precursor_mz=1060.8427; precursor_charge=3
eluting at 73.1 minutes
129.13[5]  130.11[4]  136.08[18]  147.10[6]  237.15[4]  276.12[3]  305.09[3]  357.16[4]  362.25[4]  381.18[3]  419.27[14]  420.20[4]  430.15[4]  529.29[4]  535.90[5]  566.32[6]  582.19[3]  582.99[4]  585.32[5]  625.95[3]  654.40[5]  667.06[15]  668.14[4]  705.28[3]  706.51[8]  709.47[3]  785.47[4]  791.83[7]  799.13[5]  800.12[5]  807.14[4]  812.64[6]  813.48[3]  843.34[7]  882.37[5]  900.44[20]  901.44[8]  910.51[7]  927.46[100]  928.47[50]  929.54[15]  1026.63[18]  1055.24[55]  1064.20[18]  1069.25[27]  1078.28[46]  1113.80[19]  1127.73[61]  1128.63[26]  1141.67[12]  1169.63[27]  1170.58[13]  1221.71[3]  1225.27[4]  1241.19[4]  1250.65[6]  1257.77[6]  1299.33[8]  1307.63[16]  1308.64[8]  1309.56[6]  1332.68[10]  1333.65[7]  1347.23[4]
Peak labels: y1-H2O (129.13); Imm-Y (136.08); y1 (147.10); y3 (305.09); b3 (357.16); y4 (362.25); y5 (419.27); y5 M+1 (420.20); b10 2+ (535.90); y6 (566.32); b5 (585.32); y12 2+ (625.95); y13 2+ (654.40); b12 2+ (667.06); y14-H2O 2+ (709.47); b7 (785.47); y16 2+ (843.34); b8-H2O (882.37); b8 (900.44); b8 M+1 (901.44); y9-NH3 (910.51); y9 (927.46); y9 M+1 (928.47); y10 (1026.63); precursor-H2O 3+ (1055.24); b19-H2O 2+ (1069.25); b19 2+ (1078.28); b20 2+ (1127.73); b11 (1169.63); b11 M+1 (1170.58); y12 (1250.65); b22 2+ (1257.77); y13 (1307.63); y13 M+1 (1308.64); b12 (1332.68); b12 M+1 (1333.65)
Putative peptide: ISRVEAEDLGVYYCFQGSHVPYTFGGGTK (prob. 0.99)
Elemental formula: C144H210N36O44S
Explained intensity: 76%
Measured neutral mass: 3179.506 Da

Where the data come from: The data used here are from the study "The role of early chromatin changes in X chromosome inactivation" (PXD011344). Biological source: Mus musculus. Experimental condition: strain: TX1072 female embryonic stem cell line or derived clone; material: embryonic stem cell nuclear extract; extract: anti-FLAG immunoprecipitation, on-bead digest. The proteins underwent trypsin digestion. Fragmentation by HCD; spectra measured on Orbitrap Fusion. Expect fragment mass errors of up to 0.5 m/z.